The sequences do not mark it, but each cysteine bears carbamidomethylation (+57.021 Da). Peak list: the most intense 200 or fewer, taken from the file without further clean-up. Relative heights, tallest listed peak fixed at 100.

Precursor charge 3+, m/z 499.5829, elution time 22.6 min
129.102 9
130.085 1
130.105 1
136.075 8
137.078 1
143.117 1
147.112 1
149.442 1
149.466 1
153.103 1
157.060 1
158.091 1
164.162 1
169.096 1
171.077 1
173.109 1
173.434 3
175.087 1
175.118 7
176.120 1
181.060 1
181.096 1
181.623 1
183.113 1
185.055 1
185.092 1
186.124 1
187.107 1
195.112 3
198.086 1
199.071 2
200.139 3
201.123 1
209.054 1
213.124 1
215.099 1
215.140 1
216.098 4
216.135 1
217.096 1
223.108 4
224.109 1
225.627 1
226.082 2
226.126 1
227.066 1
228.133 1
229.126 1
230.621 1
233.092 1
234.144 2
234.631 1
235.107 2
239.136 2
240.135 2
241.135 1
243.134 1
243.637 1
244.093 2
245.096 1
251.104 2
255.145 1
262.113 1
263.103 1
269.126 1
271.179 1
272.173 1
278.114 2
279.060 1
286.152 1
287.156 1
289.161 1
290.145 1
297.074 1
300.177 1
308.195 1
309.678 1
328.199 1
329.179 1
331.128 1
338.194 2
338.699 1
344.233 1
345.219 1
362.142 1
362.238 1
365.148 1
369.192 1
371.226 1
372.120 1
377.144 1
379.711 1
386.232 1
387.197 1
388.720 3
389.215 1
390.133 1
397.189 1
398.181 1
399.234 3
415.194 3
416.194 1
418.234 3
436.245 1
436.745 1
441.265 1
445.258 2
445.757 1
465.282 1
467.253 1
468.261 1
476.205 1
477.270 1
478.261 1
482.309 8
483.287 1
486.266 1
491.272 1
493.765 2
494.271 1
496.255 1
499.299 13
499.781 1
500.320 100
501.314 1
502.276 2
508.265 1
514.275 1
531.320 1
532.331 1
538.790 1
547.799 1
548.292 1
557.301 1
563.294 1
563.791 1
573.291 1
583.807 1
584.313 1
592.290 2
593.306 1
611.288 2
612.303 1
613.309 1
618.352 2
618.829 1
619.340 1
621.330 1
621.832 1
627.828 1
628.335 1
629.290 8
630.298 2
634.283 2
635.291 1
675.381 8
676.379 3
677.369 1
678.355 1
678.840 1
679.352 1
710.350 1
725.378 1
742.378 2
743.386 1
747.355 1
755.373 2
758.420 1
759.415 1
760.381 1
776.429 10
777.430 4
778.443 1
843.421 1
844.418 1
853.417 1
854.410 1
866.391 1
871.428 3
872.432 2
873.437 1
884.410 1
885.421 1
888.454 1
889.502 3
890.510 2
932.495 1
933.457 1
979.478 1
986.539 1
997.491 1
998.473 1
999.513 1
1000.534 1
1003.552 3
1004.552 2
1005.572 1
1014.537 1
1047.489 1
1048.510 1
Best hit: NESYNLTGSIKDR, firm
Mods: none | Formula: C62H101N19O24 | Precursor error: +0.1 ppm | Bonds covered: 11 of 12 | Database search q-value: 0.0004 | Protein: Pyridoxal-phosphate dependent protein (srpG2, D5RAF5) | Taxon: Fusobacterium nucleatum | Neutral mass: 1495.727 Da
Fragment matches: 136.08 imm. Y, 137.08 imm. Y isotope, 158.09 y1-NH3, 175.12 y1, 176.12 y1 isotope, 216.10 a2, 226.08 b2-H2O, 227.07 b2-NH3, 244.09 b2, 290.15 y2, 309.68 y5 2+, 329.18 int NLT, 331.13 b3, 338.19 y6 2+, 338.70 y6 2+ isotope, 379.71 y7-H2O 2+, 388.72 y7 2+, 418.23 y3, 436.25 y8-H2O 2+, 436.75 y8-NH3 2+, 445.26 y8 2+, 445.76 y8 2+ isotope, 493.77 y9-NH3 2+, 494.27 y9-NH3 2+ isotope, 502.28 y9 2+, 531.32 y4, 583.81 y10 2+, 584.31 y10 2+ isotope, 618.35 y5, 675.38 y6, 676.38 y6 isotope, 758.42 y7-H2O, 776.43 y7, 777.43 y7 isotope, 889.50 y8, 890.51 y8 isotope, 986.54 y9-NH3, 1003.55 y9, 1004.55 y9 isotope

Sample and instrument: organism=Fusobacterium nucleatum subsp. nucleatum ATCC 23726. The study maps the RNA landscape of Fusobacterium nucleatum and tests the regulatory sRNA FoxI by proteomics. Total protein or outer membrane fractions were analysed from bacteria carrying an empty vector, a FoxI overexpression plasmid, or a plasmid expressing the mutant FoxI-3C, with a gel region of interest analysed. Sample conditions: strain: ATCC 23726. The sample was digested using trypsin. The spectra come from Orbitrap Fusion, and fragmentation was by HCD.